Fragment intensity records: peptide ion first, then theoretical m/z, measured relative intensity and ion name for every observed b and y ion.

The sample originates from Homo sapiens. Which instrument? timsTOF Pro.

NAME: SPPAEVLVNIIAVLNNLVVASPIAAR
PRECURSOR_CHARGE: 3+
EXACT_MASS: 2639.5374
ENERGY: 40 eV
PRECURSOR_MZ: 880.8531
m/z (Th) | INTENSITY | label
581.293 | 77 | b6+
685.399 | 46 | y7+
694.377 | 87 | b7+
784.468 | 67 | y8+
883.536 | 49 | y9+
1020.572 | 30 | b10+
1110.663 | 100 | y11+
1204.694 | 91 | b12+
$$$$

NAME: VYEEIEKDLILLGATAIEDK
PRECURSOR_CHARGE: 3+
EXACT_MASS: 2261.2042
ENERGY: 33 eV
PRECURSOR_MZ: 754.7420
m/z (Th) | INTENSITY | label
392.182 | 34 | b3+
503.740 | 43 | b8++
504.266 | 46 | y4+
515.793 | 61 | y10++
521.224 | 5 | b4+
560.282 | 40 | b9++
575.304 | 26 | y5+
616.824 | 61 | b10++
634.308 | 26 | b5+
729.908 | 38 | b12++
747.388 | 55 | y7+
763.351 | 44 | b6+
804.410 | 100 | y8+
917.494 | 47 | y9+
1000.544 | 46 | y18++
1006.473 | 45 | b8+
1030.578 | 17 | y10+
1119.557 | 12 | b9+
1232.641 | 35 | b10+
1345.725 | 24 | b11+
$$$$

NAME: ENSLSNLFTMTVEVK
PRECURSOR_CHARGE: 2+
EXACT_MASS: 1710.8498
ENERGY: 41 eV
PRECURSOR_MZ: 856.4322
m/z (Th) | INTENSITY | label
331.125 | 100 | b3+
375.224 | 86 | y3+
444.209 | 72 | b4+
474.292 | 33 | y4+
531.241 | 52 | b5+
575.340 | 63 | y5+
706.380 | 61 | y6+
758.368 | 61 | b7+
807.428 | 67 | y7+
905.436 | 43 | b8+
954.496 | 59 | y8+
1006.484 | 34 | b9+
1181.623 | 20 | y10+
1268.656 | 56 | y11+
1468.772 | 39 | y13+
$$$$